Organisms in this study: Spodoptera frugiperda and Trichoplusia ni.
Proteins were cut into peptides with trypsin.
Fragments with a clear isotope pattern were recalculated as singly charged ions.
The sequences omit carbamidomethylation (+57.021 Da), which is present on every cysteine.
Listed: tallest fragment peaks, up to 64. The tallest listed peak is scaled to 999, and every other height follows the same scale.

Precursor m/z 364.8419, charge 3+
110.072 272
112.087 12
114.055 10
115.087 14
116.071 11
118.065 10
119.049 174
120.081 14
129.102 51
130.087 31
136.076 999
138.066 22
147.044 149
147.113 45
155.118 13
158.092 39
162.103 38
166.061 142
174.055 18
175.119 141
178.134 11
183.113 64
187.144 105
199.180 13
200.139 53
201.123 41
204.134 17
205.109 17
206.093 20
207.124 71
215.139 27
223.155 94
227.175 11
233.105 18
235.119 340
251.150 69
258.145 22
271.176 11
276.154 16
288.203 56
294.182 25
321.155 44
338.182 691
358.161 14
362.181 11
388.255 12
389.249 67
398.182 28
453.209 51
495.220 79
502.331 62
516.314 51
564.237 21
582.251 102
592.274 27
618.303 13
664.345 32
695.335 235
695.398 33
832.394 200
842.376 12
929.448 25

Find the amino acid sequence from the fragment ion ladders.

The precursor sits at m/z 364.8419 with charge 3+, so the neutral mass is 1091.504 Da.

Take water plus a proton (19.018) as the start and read the y series from the C-terminus:
y1 175.119: +156.101 = R
y2 338.182: +163.063 = Y
y3 453.209: +115.027 = D
y4 582.251: +129.042 = E
y5 695.335: +113.084 = L/I
y6 832.394: +137.059 = H
y7 929.448: +97.054 = P
From the last y ion to the whole peptide (MH+): 163.06 = Y

Matched peptide: YPHIEDYR. Calculated mass: 1091.504 Da. The steps do not tell L from I, so the letters chosen there are not shown by the ladders.

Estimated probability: 99%
Peak labels:
110.072  Imm-H
112.087  Imm-R-NH3
136.076  Imm-Y
158.092  y1-NH3
175.119  y1
207.124  internal PH-CO
223.155  internal HI-CO
235.119  internal PH
251.150  internal HI
321.155  y2-NH3
338.182  y2
358.161  internal IED
398.182  b3
453.209  y3
495.220  internal HIED
564.237  y4-H2O
582.251  y4
592.274  internal PHIED
695.335  y5
832.394  y6
929.448  y7